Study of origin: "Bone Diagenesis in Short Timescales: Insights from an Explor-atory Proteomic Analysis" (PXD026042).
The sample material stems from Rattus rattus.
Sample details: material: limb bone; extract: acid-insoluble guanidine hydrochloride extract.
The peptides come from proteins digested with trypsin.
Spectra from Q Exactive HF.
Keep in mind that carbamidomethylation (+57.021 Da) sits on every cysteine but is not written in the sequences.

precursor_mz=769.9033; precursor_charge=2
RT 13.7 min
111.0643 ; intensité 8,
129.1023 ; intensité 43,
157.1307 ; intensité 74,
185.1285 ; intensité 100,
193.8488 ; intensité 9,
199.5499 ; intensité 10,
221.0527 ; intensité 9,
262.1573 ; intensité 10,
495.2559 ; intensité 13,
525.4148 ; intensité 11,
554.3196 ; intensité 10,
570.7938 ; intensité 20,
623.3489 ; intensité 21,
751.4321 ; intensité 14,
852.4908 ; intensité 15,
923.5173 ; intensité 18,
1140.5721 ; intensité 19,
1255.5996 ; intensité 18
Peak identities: y1-H2O (129.1023); a2 (157.1307); b2 (185.1285); y4 (495.2559); y10++ (570.7938); y5 (623.3489); y6 (751.4321); y7 (852.4908); y8 (923.5173); y10 (1140.5721); y11 (1255.5996)
Match: ALVDGCATKKGYQK
Confidence: secure
Not ruled out: n/a
PTMs: only the fixed ones
Calculated monoisotopic mass: 1537.7923 Da
Intensity explained: 84%
Cleavages seen: 8 of 13
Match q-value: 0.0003
Precursor neutral mass: 1537.792 Da
Residues whose order the peaks leave open: A1-L2, G5-C6, G11-K14